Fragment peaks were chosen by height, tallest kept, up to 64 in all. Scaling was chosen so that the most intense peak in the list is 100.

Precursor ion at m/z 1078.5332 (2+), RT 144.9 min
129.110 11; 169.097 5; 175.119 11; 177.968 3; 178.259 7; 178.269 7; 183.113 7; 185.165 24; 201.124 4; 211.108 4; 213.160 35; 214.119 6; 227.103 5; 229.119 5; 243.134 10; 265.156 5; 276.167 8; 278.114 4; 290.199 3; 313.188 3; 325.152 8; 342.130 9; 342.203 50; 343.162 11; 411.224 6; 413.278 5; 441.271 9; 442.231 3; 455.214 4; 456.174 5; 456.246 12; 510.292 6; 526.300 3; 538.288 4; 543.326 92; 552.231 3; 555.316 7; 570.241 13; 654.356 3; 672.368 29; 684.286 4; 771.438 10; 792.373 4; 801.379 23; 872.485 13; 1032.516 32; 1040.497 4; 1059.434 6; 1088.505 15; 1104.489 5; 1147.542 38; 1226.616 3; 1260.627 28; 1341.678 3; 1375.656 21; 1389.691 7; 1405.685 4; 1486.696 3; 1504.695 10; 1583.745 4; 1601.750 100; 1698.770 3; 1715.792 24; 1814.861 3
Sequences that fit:
1. VLEVNPEDLDC[+57.0215]TVEPGITR [high]
Mods: carbamidomethylation on C11
Molecular formula: C91H150N24O34S
Calculated monoisotopic mass: 2155.0467 Da
Intensity explained: 86%
Source protein: D-lactate dehydrogenase (cytochrome) (dld, Q2K6G3)
Protein positions: 109-127
Residues the ladder does not order: V1-L2, P15-I17
Peaks accounted for:
- 175.119: y1
- 183.113: TV-H2O internal
- 185.165: a2
- 201.124: TV internal
- 211.108: EV-H2O internal
- 213.160: b2
- 214.119: VN internal
- 227.103: PE internal
- 229.119: EV internal
- 243.134: LE internal
- 276.167: y2
- 325.152: EVN-H2O internal
- 342.130: PED internal
- 342.203: b3
- 343.162: EVN internal
- 413.278: a4
- 441.271: b4
- 455.214: PEDL internal
- 456.174: NPED internal
- 456.246: LEVN internal
- 526.300: y5-NH3
- 538.288: b5-NH3
- 543.326: y5
- 555.316: b5
- 570.241: PEDLD internal
- 654.356: y6-H2O
- 672.368: y6
- 771.438: y7
- 792.373: y14-H2O(2+)
- 801.379: y14(2+)
- 872.485: y8
- 1032.516: y9
- 1147.542: y10
- 1260.627: y11
- 1375.656: y12
- 1486.696: y13-H2O
- 1504.695: y13
- 1583.745: y14-H2O
- 1601.750: y14
- 1698.770: y15-NH3
- 1715.792: y15
- 1814.861: y16

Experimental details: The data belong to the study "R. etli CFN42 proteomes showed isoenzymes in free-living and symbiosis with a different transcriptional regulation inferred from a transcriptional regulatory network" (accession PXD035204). The sample was sourced from Rhizobium etli CFN 42. Recorded for this sample: strain: CFN42; material: free-living cells; setting: free-living culture; time: 6 h growth; medium: minimal medium with ammonium chloride and succinate. Digestion was done with trypsin. MS instrument: LTQ | fragmentation: HCD.